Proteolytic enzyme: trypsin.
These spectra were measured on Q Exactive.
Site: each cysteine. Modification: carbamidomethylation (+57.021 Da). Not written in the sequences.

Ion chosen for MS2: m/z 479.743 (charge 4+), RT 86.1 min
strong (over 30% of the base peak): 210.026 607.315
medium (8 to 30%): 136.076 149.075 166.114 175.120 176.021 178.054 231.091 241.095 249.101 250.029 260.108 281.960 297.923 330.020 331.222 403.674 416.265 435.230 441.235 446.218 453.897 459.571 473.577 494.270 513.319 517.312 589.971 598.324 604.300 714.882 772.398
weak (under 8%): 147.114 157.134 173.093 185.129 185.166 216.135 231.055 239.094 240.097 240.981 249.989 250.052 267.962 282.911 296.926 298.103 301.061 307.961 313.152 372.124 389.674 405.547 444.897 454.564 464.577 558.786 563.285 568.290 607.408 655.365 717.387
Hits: {"MQIDSKPEALDEIDRR": "99%"}
Mods: none; Elemental formula: C79H134N24O29S; Bonds covered: 8 of 15; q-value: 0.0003; Neutral mass: 1914.943 Da
Fragment ions:
175.120,y1
331.222,y2
166.114,y2²⁺
494.270,y8²⁺
558.786,y9²⁺
607.315,y10²⁺
714.882,y12²⁺
772.398,y13²⁺
260.108,b2